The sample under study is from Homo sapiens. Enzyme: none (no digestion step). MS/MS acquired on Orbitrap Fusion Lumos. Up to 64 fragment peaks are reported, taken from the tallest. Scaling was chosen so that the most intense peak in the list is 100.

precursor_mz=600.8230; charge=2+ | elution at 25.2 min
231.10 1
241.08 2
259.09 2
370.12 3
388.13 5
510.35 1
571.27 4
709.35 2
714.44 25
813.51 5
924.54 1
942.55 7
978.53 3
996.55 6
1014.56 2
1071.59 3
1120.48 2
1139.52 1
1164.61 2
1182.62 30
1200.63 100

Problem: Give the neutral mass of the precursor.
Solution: Mass (neutral) 1199.631 Da, computed as (m/z − 1.00728) × 2.

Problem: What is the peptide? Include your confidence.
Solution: EEEVPKRKW
Posterior probability: 99%

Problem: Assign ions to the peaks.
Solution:
a2: 231.10
b2-18: 241.08
b2: 259.09
b3-18: 370.12
b3: 388.13
int PKRK: 510.35
y5: 714.44
y6: 813.51
y7-18: 924.54
y7: 942.55
b8-18: 978.53
b8: 996.55
y8: 1071.59
parent: 1200.63

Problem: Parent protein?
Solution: Genetic suppressor element 1 (GSE1, Q14687), residues 1115 to 1123.

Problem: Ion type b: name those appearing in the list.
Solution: b2, b3 and b8.